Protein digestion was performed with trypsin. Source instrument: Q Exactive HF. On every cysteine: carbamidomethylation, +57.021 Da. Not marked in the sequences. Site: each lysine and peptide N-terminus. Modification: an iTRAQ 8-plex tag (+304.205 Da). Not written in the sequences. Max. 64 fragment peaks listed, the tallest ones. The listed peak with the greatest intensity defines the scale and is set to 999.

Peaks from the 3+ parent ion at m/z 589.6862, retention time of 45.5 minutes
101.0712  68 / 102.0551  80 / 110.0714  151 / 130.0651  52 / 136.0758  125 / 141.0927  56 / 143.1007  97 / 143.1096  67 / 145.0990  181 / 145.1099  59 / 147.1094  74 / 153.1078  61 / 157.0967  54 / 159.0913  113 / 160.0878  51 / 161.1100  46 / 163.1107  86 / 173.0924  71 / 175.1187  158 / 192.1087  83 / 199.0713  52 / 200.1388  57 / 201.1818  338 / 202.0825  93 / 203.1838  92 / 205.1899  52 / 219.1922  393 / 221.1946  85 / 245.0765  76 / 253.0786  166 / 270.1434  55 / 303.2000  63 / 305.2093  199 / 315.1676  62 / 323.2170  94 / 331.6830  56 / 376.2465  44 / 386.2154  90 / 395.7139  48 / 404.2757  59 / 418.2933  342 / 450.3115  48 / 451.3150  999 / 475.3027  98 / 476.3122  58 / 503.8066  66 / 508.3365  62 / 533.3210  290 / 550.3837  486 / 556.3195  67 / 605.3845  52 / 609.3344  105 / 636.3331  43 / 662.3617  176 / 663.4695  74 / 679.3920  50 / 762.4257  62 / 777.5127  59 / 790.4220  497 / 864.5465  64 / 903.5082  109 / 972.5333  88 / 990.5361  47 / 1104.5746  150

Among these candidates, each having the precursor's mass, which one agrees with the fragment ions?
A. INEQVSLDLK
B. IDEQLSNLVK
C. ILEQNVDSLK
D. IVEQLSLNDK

Pick B, IDEQLSNLVK.

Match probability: 0.99
Peak identities:
- y1, 451.3150
- y2, 550.3837
- y3, 663.4695
- y4, 777.5127
- y5, 864.5465
- b1, 418.2933
- b2, 533.3210
- b3, 662.3617
- b4, 790.4220
- b5, 903.5082
- b6, 990.5361
- b7, 1104.5746
- b6-H2O, 972.5333
- a4, 762.4257
- int(SN), 202.0825
- int(DE), 245.0765
- int(LSN), 315.1676
- immonium Q, 101.0712
- immonium E, 102.0551
- cleaved tag, 305.2093